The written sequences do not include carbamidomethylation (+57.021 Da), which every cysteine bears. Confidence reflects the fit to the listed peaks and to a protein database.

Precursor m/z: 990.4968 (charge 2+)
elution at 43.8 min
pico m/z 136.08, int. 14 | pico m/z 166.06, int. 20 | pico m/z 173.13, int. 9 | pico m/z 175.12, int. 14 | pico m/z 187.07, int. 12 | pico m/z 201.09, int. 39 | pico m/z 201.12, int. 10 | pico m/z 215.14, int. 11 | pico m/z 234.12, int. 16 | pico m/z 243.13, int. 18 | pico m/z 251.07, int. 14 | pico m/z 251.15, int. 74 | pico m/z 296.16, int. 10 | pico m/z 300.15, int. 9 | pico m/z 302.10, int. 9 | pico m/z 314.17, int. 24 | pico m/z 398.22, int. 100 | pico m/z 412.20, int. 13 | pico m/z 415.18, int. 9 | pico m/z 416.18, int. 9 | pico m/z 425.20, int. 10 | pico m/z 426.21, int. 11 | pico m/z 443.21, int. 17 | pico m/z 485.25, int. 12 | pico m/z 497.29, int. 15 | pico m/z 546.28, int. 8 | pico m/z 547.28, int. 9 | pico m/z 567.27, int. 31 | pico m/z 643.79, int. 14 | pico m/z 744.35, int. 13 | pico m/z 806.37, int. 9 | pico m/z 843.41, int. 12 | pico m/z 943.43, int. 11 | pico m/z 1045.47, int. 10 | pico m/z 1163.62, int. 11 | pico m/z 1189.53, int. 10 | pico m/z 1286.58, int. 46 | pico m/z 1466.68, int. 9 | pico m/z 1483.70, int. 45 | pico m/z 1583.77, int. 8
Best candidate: IHFVPISGWHGDNMLEK, probability 90%
Modifications: none
Calculated mass: 1978.9724 Da
Precursor mass error: +3.4 ppm
Explained intensity: 35%
Backbone bonds with an ion: 5 of 16
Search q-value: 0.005
Observed mass: 1978.979 Da
Fragment matches:
pico m/z 136.08, int. 14 n/a | pico m/z 166.06, int. 20 n/a | pico m/z 173.13, int. 9 n/a | pico m/z 175.12, int. 14 n/a | pico m/z 187.07, int. 12 n/a | pico m/z 201.09, int. 39 n/a | pico m/z 201.12, int. 10 n/a | pico m/z 215.14, int. 11 n/a | pico m/z 234.12, int. 16 n/a | pico m/z 243.13, int. 18 n/a | pico m/z 251.07, int. 14 n/a | pico m/z 251.15, int. 74 b2 | pico m/z 296.16, int. 10 n/a | pico m/z 300.15, int. 9 n/a | pico m/z 302.10, int. 9 n/a | pico m/z 314.17, int. 24 n/a | pico m/z 398.22, int. 100 b3 | pico m/z 412.20, int. 13 n/a | pico m/z 415.18, int. 9 n/a | pico m/z 416.18, int. 9 n/a | pico m/z 425.20, int. 10 n/a | pico m/z 426.21, int. 11 n/a | pico m/z 443.21, int. 17 n/a | pico m/z 485.25, int. 12 n/a | pico m/z 497.29, int. 15 b4 | pico m/z 546.28, int. 8 n/a | pico m/z 547.28, int. 9 n/a | pico m/z 567.27, int. 31 n/a | pico m/z 643.79, int. 14 n/a | pico m/z 744.35, int. 13 n/a | pico m/z 806.37, int. 9 y7 | pico m/z 843.41, int. 12 n/a | pico m/z 943.43, int. 11 y8 | pico m/z 1045.47, int. 10 n/a | pico m/z 1163.62, int. 11 n/a | pico m/z 1189.53, int. 10 n/a | pico m/z 1286.58, int. 46 n/a | pico m/z 1466.68, int. 9 y13-NH3 | pico m/z 1483.70, int. 45 y13 | pico m/z 1583.77, int. 8 n/a

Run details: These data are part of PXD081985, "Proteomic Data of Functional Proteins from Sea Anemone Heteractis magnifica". Proteins of the sea anemone Heteractis magnifica tentacle and column were profiled by integrating transcriptome and shotgun proteomics to catalogue venom and functional protein families. This deposit holds tissue proteome runs; the tissues were compared descriptively. Conditions of this sample: organism: Heteractis magnifica; material: tentacle tissue. Protein digestion was performed with trypsin. The peptide ions were fragmented by HCD; the mass spectrometer was Q Exactive.